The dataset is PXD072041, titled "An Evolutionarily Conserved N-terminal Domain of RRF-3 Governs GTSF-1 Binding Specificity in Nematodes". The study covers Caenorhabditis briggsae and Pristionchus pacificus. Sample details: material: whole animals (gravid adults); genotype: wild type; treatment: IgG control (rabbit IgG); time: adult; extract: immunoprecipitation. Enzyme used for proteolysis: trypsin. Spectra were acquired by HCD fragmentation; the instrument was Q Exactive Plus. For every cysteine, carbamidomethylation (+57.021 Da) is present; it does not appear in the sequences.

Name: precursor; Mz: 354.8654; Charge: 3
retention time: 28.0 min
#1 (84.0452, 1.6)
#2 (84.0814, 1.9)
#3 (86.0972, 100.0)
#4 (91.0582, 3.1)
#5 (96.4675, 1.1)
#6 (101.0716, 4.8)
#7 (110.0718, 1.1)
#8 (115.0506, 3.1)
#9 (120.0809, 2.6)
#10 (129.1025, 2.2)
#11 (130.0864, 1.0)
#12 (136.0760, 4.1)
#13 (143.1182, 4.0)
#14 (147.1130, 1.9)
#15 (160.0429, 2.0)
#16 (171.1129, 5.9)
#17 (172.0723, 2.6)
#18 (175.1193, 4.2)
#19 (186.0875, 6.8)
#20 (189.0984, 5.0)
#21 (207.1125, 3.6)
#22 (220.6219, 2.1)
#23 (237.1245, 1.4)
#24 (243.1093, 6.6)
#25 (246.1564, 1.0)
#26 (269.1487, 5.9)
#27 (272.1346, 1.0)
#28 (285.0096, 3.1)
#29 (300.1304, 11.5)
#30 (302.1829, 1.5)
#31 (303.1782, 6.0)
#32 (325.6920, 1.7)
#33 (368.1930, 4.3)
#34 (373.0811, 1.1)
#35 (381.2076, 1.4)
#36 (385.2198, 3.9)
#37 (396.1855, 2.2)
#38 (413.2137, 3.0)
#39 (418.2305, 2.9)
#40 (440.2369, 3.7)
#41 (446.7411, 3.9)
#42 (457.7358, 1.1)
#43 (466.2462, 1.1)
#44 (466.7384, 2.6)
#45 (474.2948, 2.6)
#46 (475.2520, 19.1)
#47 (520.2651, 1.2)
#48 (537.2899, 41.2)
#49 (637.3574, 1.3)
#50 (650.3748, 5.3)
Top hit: IGGGQLPHGAR
Probability: 0.99
Alternative assignments: none in contention
Calculated monoisotopic mass: 1061.5730 Da
Backbone bonds with an ion: 9 of 10
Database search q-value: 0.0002
Protein match: Basement membrane-specific heparan sulfate proteoglycan core protein (WBGene00099475, A0A8R1YA67)
Location: 2193-2203
Species: Pristionchus pacificus
Stretches of unproven order: G4-Q5
Peak identities: 84.0452 = Q-NH3 immonium, 86.0972 = L/I immonium, 101.0716 = Q immonium, 110.0718 = H immonium, 115.0506 = internal GG, 143.1182 = a2+, 171.1129 = b2+, 172.0723 = internal GGG, 175.1193 = y1+, 186.0875 = internal GQ, 220.6219 = y4++, 243.1093 = internal GGQ, 246.1564 = y2+, 269.1487 = y5++, 300.1304 = internal GGGQ, 303.1782 = y3+, 325.6920 = y6++, 381.2076 = y7-NH3++, 385.2198 = a5+, 396.1855 = b5-NH3+, 413.2137 = b5+, 418.2305 = y8++, 440.2369 = y4+, 446.7411 = y9++, 466.7384 = y10-NH3++, 475.2520 = y10++, 520.2651 = y5-NH3+, 537.2899 = y5+, 650.3748 = y6+